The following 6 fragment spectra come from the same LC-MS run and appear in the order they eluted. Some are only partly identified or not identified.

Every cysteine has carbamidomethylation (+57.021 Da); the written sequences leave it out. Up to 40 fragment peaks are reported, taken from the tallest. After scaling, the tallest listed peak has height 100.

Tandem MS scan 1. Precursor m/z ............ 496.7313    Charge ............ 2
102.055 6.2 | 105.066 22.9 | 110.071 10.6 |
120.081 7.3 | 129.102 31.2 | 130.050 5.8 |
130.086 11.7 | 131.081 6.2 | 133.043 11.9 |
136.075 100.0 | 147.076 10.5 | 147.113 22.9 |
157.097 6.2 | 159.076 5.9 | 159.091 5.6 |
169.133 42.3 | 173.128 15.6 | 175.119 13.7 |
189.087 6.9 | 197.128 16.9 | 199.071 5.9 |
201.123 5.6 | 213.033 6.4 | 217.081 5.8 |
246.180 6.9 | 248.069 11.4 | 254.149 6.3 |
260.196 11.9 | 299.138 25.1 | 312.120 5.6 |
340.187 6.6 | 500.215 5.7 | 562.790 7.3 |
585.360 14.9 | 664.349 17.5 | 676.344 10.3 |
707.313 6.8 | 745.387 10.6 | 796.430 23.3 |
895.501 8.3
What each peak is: 147.113: y1; 246.180: y2; 585.360: y5; 745.387: y6; 248.069: b2; 129.102: y1-H2O; 130.086: y1-NH3; 102.055: Imm-E; 133.043: Imm-C(cam)
Potential peptides:
1) SCCPLEVK [75%]
2) something unlisted [25%]

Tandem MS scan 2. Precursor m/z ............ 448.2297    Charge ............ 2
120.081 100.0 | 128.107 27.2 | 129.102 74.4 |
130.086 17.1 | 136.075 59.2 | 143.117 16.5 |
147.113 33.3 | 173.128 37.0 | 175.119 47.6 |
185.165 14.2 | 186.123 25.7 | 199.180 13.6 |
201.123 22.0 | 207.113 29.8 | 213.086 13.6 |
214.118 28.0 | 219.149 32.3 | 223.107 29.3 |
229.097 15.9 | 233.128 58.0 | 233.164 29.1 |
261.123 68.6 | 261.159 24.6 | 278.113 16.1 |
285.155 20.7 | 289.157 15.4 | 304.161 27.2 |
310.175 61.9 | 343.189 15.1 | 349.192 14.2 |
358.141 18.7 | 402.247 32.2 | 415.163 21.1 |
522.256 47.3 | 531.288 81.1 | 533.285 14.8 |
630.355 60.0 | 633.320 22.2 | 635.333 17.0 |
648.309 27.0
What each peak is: 147.113: y1; 310.175: y2; 522.256: y4; 635.333: y5; 261.123: b2; 129.102: y1-H2O; 130.086: y1-NH3; 233.128: a2; 136.075: Imm-Y
Potential peptides:
1) PYIPDYK [98%]

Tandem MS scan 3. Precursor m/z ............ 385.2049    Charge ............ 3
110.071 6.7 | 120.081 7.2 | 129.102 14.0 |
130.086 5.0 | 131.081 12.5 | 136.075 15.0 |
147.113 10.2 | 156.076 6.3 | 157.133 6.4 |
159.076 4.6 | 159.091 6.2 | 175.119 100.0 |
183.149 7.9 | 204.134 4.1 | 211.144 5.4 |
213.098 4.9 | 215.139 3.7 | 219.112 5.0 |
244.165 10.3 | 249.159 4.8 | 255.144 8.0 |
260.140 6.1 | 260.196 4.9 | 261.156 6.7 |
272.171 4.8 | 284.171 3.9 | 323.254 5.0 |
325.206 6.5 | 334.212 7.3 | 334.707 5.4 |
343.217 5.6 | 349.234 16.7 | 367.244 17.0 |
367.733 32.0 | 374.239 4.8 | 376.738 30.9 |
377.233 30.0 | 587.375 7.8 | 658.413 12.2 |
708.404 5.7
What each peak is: 147.113: y1; 284.171: y2; 708.404: y6; 159.076: b2; 129.102: y1-H2O; 130.086: y1-NH3; 131.081: a2; 110.071: Imm-H; 159.091: Imm-W
Potential peptides:
1) SATWPLDVHK [65%]
2) something unlisted [35%]

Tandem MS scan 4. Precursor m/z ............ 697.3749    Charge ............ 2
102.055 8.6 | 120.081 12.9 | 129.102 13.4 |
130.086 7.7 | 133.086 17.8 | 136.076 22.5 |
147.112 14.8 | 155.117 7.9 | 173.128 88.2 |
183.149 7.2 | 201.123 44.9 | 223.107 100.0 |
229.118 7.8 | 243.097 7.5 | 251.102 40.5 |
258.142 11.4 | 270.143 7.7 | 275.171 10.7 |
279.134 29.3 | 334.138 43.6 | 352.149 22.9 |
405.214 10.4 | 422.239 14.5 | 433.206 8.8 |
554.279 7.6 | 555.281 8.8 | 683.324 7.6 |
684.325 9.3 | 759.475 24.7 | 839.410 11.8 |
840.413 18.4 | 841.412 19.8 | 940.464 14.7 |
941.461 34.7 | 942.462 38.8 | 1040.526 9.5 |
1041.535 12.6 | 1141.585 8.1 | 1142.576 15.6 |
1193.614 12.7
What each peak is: 1193.614: y10; 201.123: b2; 229.118: y2-NH3; 270.143: b3-H2O; 173.128: a2; 102.055: Imm-E; 136.076: Imm-Y
Potential peptides:
1) SLSIERPTYTNL [20%]
2) TVVSFGGVSREQK [15%]
3) something unlisted [65%]

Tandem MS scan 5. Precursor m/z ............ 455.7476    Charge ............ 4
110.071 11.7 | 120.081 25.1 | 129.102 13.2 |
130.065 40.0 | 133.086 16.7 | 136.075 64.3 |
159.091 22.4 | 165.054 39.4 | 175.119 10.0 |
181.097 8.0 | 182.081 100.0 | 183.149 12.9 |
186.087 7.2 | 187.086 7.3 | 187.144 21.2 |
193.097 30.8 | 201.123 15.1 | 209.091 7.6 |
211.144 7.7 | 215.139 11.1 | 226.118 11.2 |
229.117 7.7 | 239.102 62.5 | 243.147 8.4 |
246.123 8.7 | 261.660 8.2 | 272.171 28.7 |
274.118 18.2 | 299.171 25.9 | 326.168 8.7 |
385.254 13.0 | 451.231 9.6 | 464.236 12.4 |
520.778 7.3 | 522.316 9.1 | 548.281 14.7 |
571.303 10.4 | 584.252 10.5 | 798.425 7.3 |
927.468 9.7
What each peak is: 175.119: y1; 272.171: y2; 385.254: y3; 522.316: y4; 261.660: y4 2+; 798.425: y6; 927.468: y7; 464.236: y7 2+; 520.778: y8 2+; 571.303: y9 2+; 209.091: b2-H2O; 451.231: b4-H2O; 226.118: b4-H2O 2+; 548.281: b5-H2O; 110.071: Imm-H; 120.081: Imm-F
Potential peptides:
1) EPNKPLTIEEFHIPR [99%]

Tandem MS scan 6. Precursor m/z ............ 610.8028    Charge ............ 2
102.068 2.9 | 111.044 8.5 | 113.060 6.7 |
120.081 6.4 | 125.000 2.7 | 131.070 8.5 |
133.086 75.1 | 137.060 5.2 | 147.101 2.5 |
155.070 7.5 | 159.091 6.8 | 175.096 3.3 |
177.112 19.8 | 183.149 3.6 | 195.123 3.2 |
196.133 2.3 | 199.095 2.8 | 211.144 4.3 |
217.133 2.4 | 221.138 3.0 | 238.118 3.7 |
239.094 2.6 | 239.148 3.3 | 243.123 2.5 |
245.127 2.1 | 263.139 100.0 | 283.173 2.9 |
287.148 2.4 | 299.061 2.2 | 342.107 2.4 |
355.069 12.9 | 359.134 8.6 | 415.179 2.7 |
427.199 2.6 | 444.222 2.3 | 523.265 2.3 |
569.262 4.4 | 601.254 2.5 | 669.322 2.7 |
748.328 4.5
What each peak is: 263.139: y2; 359.134: b3; 601.254: b5; 748.328: b6; 245.127: y2-H2O; 415.179: int. GDIE; 120.081: Imm-F; 159.091: Imm-W
Potential peptides:
1) WGDIEFPLPF [65%]
2) something unlisted [35%]

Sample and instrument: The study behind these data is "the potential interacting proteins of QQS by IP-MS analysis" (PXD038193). The sample was taken from Arabidopsis thaliana. Experimental condition: material: anthers; time: flower stage 12-15; genotype: QQS overexpression (35S:QQS-GFP); extract: anti-GFP immunoprecipitation. The sample was digested using trypsin. Instrument = LTQ; fragmentation = HCD.